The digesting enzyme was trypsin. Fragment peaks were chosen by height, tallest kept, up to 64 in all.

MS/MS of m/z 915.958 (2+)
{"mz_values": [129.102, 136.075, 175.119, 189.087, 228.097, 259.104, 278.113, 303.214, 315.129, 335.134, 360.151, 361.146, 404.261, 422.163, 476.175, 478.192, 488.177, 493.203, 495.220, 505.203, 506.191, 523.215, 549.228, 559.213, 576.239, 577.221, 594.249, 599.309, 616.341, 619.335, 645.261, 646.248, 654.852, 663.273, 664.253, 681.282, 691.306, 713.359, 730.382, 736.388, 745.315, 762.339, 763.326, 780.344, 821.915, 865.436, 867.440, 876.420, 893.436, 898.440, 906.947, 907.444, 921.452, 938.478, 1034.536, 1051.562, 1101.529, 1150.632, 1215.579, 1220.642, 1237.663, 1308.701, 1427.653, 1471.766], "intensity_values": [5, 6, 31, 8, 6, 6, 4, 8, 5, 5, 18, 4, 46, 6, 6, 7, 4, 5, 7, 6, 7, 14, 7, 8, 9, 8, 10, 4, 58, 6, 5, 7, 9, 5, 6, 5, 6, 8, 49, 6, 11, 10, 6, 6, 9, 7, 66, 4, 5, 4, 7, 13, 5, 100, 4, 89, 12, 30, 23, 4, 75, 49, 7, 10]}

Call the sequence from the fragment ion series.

Precursor at m/z 915.958 and 2+, hence neutral mass 1829.901 Da.

y series, read from the C-terminus, beginning at water plus a proton (19.018):
y1 175.119: +156.101 = R
y2 303.214: +128.095 = K
y3 404.261: +101.047 = T
y5 616.341: +212.080 = a gap consistent with D + P
y6 730.382: +114.041 = N
y7 867.440: +137.058 = H
y8 938.478: +71.038 = A
y9 1051.562: +113.084 = L/I
y10 1150.632: +99.070 = V
y11 1237.663: +87.031 = S
y12 1308.701: +71.038 = A
y13 1471.766: +163.065 = Y
Between the last y ion and the whole peptide (MH+): 359.14 = an open gap

b ions in order from the N-terminus, measured from a proton (1.007):
b2 189.087: +188.080 = a gap consistent with G + M, or S + T
b4 360.151: +171.064 = a gap consistent with G + N
b5 523.215: +163.064 = Y
b6 594.249: +71.034 = A
b7 681.282: +87.033 = S
b8 780.344: +99.062 = V
b9 893.436: +113.092 = L/I
b11 1101.529: +208.093 = a gap consistent with A + H
b12 1215.579: +114.050 = N
b14 1427.653: +212.074 = a gap consistent with D + P
What is left from the last b ion to MH+ less water: 385.25 = an open gap

These singly charged ions give only part of the sequence: <188.080><171.064>YASVLAHN<212.074>TKR. Read L as L or I.

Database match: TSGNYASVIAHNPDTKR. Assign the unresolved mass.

- TS: calculated 188.080, observed 188.080
- GN: calculated 171.064, observed 171.064
- PD: calculated 212.080, observed 212.074
The peptide's calculated mass is 1829.902 Da.

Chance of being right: 0.99
Fragment ions:
  175.119 y1
  303.214 y2
  404.261 y3
  616.341 y5
  730.382 y6
  867.440 y7
  938.478 y8
  1051.562 y9
  1150.632 y10
  1237.663 y11
  619.335 y11(2+)
  1308.701 y12
  654.852 y12(2+)
  1471.766 y13
  736.388 y13(2+)
  821.915 y15(2+)
  865.436 y16(2+)
  189.087 b2
  360.151 b4
  523.215 b5
  594.249 b6
  681.282 b7
  780.344 b8
  893.436 b9
  1101.529 b11
  1215.579 b12
  1427.653 b14
  599.309 y5-NH3
  713.359 y6-NH3
  921.452 y8-NH3
  1034.536 y9-NH3
  1220.642 y11-NH3
  228.097 b3-H2O
  505.203 b5-H2O
  506.191 b5-NH3
  576.239 b6-H2O
  577.221 b6-NH3
  663.273 b7-H2O
  664.253 b7-NH3
  762.339 b8-H2O
  763.326 b8-NH3
  495.220 a5
  906.947 p-H2O(2+)
  907.444 p-NH3(2+)
  259.104 SGN internal
  278.113 NY internal
  335.134 GNY internal
  422.163 SGNY internal
  136.075 Y immonium